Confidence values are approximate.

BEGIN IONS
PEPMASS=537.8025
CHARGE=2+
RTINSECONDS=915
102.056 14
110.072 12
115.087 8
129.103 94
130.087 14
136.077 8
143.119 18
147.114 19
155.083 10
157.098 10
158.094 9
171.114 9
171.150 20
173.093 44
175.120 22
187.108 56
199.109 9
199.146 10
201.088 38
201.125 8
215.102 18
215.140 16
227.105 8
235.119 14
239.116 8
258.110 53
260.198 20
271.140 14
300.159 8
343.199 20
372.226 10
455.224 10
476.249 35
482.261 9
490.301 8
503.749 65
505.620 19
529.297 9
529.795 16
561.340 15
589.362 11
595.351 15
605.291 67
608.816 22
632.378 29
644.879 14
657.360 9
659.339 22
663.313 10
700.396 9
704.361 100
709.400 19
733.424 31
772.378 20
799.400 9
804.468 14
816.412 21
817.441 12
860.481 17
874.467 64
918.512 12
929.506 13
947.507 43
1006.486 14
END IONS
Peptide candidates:
- GVNATAATLTR - high, 99%
PTMs: none | Chemical formula: C44H79N15O16 | Calculated mass: 1073.5829 Da | Intensity explained: 20% | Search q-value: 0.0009 | From protein: Glutamate synthase domain-containing protein 2 (SAMN02745219_02632, A0A1M6JKA8) | Residues: 6-16 | Stretches of unproven order: G1-V2, T8-T10
Peaks accounted for:
m/z 129.103: a2
m/z 157.098: b2
m/z 158.094: y1-NH3
m/z 175.120: y1
m/z 271.140: b3
m/z 372.226: y3-NH3
m/z 490.301: y4
m/z 529.297: prec-NH3++
m/z 561.340: y5
m/z 632.378: y6
m/z 733.424: y7
m/z 804.468: y8
m/z 918.512: y9

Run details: The analysed material came from Desulfofundulus sp. TPOSR. Sample conditions: strain: TPOSR (DSM 110707); genome: GCF_011393055.1; material: cells; treatment: lactate (20 mM) as electron donor; time: mid-exponential phase. For digestion, trypsin was used. Fragmentation was carried out by HCD, with Orbitrap Exploris 480 as the instrument.